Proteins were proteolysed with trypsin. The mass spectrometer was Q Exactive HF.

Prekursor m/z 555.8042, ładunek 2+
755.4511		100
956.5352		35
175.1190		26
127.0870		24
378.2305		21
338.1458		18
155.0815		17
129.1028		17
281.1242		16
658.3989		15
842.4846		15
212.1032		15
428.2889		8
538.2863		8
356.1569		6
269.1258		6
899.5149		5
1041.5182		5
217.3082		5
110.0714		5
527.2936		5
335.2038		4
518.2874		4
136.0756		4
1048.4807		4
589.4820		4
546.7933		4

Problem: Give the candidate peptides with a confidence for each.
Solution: GPGGSPGGLQKR
Confidence in the match: 0.99

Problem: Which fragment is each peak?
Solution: {"y1": 175.12, "y6": 658.40, "y7": 755.45, "y7^2": 378.23, "y8": 842.48, "y9": 899.51, "y10": 956.54, "y11^2": 527.29, "b2": 155.08, "b3": 212.10, "b4": 269.13, "b5": 356.16, "y11-H2O^2": 518.29, "b5-H2O": 338.15, "a2": 127.09}

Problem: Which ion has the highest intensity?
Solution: Assignment for m/z 755.4511: y7, i.e. the last 7 residues (PGGLQKR), charge 1+.